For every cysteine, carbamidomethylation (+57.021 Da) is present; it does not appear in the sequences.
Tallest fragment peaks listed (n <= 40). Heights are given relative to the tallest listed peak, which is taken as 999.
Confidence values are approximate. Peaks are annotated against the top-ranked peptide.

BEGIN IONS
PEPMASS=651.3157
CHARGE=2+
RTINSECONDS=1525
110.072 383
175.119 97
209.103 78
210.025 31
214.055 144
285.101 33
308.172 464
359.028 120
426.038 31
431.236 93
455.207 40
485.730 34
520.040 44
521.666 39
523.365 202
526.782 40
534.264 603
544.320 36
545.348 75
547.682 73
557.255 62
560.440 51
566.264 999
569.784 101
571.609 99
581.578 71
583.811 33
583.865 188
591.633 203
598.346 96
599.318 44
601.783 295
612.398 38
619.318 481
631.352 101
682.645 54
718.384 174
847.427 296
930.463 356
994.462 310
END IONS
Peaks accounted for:
175.119: y1
431.236: y4
544.320: y5
631.352: y6
718.384: y7
847.427: y8
994.462: y9
566.264: y10++
601.783: y11++
308.172: b3
455.207: b4
930.463: y9-CH4SO
534.264: y10-CH4SO++
557.255: y10-H2O++
569.784: y11-CH4SO++
619.318: precursor-CH4SO++
209.103: int AH
285.101: int HM[Oxidation]
110.072: Imm-H
Hits:
- VAHM[Oxidation]ESSLGQAR [confident]
Modified residues: oxidation on M4 | Formula: C52H88N18O19S | Theoretical neutral mass: 1300.6194 Da | Error: -1.9 ppm | Bonds covered: 9 of 11 | Protein match: Nestin (Nes, Q6P5H2) | Residues: 198-209 | Neutral mass: 1300.617 Da | Order taken from the database: G9-A11

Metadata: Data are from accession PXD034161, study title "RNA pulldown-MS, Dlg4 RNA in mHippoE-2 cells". The analysed material came from Mus musculus. Sample conditions: strain: mHippoE-2; material: hippocampal cell line lysate; extract: RNA pulldown, streptavidin-agarose, biotin elution. The proteins were cleaved with trypsin. MS/MS acquired on Q Exactive HF.